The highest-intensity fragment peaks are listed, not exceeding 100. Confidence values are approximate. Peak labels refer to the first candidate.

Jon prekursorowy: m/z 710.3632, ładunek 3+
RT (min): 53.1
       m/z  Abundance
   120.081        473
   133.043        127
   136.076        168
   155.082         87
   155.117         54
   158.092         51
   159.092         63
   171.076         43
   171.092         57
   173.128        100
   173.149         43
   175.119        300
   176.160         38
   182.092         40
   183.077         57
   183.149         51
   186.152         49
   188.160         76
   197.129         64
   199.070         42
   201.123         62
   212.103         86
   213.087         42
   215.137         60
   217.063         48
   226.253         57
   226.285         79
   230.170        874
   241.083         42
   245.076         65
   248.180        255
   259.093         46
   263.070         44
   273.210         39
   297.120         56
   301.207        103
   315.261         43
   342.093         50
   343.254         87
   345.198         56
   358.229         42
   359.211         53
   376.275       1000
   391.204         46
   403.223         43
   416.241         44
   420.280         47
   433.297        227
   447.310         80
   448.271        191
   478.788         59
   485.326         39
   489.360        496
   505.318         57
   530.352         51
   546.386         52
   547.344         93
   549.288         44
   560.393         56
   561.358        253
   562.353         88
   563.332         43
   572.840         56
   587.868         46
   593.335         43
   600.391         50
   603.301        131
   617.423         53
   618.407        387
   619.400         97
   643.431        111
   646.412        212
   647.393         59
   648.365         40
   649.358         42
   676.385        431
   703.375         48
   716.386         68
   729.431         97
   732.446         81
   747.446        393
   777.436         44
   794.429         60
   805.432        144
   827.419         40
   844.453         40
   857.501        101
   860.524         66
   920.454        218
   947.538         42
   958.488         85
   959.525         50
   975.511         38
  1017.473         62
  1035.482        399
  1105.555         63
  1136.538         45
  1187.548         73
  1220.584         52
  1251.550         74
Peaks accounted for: 376.275 = y1 +K[+229.1629] | 489.360 = y2 +I | 618.407 = y3 +E | 747.446 = y4 +E | 860.524 = y5 +L | 301.207 = b1 +[+229.1629]-A | 448.271 = b2 +F | 561.358 = b3 +L | 676.385 = b4 +D | 805.432 = b5 +E | 920.454 = b6 +D | 1035.482 = b7 +D | 600.391 = y3-18 | 729.431 = y4-18 | 1017.473 = b7-18 | 1251.550 = b9-18 | 273.210 = a1 | 420.280 = a2 | 777.436 = a5 | 173.128 = int(SL-28) | 201.123 = int(SL) | 241.083 = int(EE-18) | 245.076 = int(DE) | 259.093 = int(EE) | 263.070 = int(DM[+15.9949]) | 120.081 = Imm-F | 230.170 = intact tag
ID: [+229.1629]-AFLDEDDM[+15.9949]SLEEIK[+229.1629], probability 0.99
Monoisotopic mass: 2128.0651 Da; Precursor mass error: +1.2 ppm; Bond coverage: 12 of 13; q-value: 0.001; Source protein: Ankyrin repeat and LEM domain-containing protein 2 (ANKLE2, Q86XL3); Protein's organism: Homo sapiens; Measured neutral mass: 2128.068 Da; Residues whose order the peaks leave open: M8-S9

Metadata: The biological source of the sample is Homo sapiens. Experimental condition: strain: SaOS-2; material: osteosarcoma cells; tmt mix: MST4 overexpression and empty vector control, three replicates each. The protein sample was treated with trypsin for digestion. Peptides were fragmented with HCD and the spectra were recorded on Orbitrap Fusion.